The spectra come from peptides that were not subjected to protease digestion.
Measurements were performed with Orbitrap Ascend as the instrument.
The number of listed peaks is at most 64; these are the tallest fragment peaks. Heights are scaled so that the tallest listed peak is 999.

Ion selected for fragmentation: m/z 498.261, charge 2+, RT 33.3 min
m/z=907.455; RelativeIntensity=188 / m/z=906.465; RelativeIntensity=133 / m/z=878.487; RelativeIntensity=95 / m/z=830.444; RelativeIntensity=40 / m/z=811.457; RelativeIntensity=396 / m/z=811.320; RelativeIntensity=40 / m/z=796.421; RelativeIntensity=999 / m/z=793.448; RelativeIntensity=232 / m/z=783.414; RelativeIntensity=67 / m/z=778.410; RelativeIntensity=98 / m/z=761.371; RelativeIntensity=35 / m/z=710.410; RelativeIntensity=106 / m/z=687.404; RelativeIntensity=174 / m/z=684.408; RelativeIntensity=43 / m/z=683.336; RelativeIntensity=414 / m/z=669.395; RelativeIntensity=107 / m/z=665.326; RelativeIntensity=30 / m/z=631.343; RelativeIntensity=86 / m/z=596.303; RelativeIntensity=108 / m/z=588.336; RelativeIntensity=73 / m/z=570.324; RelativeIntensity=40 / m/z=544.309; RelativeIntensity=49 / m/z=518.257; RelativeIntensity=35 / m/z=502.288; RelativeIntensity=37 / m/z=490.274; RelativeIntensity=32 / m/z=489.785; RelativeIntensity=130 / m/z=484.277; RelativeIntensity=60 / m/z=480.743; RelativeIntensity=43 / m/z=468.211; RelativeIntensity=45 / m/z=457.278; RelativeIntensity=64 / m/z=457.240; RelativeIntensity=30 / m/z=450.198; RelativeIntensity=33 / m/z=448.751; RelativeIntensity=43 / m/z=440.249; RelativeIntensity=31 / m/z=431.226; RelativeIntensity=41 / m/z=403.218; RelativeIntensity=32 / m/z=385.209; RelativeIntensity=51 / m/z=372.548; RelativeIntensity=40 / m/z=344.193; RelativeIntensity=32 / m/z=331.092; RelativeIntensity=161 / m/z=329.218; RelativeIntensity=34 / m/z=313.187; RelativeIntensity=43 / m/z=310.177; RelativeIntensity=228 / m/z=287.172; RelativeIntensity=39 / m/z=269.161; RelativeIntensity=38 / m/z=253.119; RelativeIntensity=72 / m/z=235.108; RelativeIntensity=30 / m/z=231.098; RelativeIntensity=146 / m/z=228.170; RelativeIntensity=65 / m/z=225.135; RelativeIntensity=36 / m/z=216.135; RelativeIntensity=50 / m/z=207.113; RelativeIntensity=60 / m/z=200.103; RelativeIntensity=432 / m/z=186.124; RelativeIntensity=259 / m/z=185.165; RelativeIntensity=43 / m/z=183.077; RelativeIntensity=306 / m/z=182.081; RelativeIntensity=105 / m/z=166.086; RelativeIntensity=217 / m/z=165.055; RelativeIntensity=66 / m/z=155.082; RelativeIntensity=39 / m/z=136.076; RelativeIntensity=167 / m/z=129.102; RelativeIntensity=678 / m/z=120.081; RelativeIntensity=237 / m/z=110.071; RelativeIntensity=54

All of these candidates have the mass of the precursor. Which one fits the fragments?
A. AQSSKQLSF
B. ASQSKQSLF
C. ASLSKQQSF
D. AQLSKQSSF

Which one? D, AQLSKQSSF. b and y ions that find a matching peak: 5 for A, 2 for B, 3 for C and 9 for D.

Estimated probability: 0.99
Peaks accounted for: y1 at 166.086, y2 at 253.119, y4 at 468.211, y5 at 596.303, y6 at 683.336, y7 at 796.421, b2 at 200.103, b3 at 313.187, b8 at 830.444, y2-H2O at 235.108, y4-H2O at 450.198, y6-H2O at 665.326, y7-H2O at 778.410, y8-H2O at 906.465, y8-NH3 at 907.455, b2-NH3 at 183.077, internal-SK at 216.135, internal-LSK at 329.218, internal-SKQ at 344.193, internal-SKQS at 431.226, internal-QLSK at 457.278, immonium F at 120.081
Probably mixed in: GKTSTLVKY, 2+, precursor 498.79. Ions: y1 at 182.081, b2 at 186.124, b3 at 287.172, y2 at 310.177, b6 at 588.336, b7 at 687.404, y6 at 710.410, y7 at 811.457